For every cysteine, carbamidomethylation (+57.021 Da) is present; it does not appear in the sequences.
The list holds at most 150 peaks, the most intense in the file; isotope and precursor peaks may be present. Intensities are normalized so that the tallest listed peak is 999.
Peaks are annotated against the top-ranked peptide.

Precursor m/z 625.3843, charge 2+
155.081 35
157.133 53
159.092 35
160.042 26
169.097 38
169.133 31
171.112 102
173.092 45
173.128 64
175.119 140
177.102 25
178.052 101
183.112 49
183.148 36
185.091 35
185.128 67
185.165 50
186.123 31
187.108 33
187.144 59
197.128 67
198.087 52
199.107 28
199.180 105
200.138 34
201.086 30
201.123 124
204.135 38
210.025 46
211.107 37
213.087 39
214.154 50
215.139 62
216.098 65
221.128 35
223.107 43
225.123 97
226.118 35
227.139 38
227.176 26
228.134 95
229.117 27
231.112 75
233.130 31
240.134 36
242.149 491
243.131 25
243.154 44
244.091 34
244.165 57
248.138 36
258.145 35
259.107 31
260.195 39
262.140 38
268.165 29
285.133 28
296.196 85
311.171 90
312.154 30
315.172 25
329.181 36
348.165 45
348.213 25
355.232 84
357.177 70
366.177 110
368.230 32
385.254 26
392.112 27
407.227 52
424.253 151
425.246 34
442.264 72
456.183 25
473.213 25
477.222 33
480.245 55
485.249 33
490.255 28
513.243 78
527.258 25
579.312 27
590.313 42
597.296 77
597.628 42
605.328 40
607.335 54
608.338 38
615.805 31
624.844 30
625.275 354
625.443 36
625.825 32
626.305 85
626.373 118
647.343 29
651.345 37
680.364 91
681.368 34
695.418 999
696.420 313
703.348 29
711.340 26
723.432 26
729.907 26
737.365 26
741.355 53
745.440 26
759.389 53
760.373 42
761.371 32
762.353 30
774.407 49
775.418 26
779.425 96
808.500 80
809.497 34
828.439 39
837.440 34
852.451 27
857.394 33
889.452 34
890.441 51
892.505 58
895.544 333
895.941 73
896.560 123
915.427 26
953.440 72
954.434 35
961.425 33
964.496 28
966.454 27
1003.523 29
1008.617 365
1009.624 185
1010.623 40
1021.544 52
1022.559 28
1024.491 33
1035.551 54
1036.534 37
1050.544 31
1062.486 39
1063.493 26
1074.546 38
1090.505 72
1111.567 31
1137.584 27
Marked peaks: y1 = 175.119 | a2 = 214.154 | b2-NH3 = 225.123 | internal PAA = 240.134 | b2 = 242.149 | b2 iso1 = 243.154 | internal PAAA = 311.171 | internal QIS = 329.181 | y7++ = 348.213 | b3 = 355.232 | y3-NH3 = 368.230 | y3 = 385.254 | b4-H2O = 424.253 | b4 = 442.264 | y7 = 695.418 | y7 iso1 = 696.420 | b7 = 723.432 | y8 = 808.500 | y8 iso1 = 809.497 | y10 = 1008.617 | y10 iso1 = 1009.624 | y10 iso2 = 1010.623
Candidate: LQISIPAAAPIR - 0.90
Theoretical neutral mass: 1248.7554 Da
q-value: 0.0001
Residues the ladder does not order: L1-Q2, P6-A7, P10-I11

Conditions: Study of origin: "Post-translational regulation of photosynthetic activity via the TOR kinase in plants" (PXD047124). Sampled organism(s): Nicotiana benthamiana. The study asks how TOR kinase regulates the chloroplast ppGpp synthase RSH3. Proteomic runs in Nicotiana benthamiana leaves test proximity labelling of proteins by TurboID-LST8 against a TurboID-YFP control (with or without co-expressed RSH3-GFP, 30 min or 2 h biotin). They also map phosphosites on immunoprecipitated RSH3 N-terminal region-GFP after TOR inhibition with AZD-8055 or a mock control. Proteins were cut into peptides with trypsin. Instrument used: Q Exactive. Fragmentation used: HCD.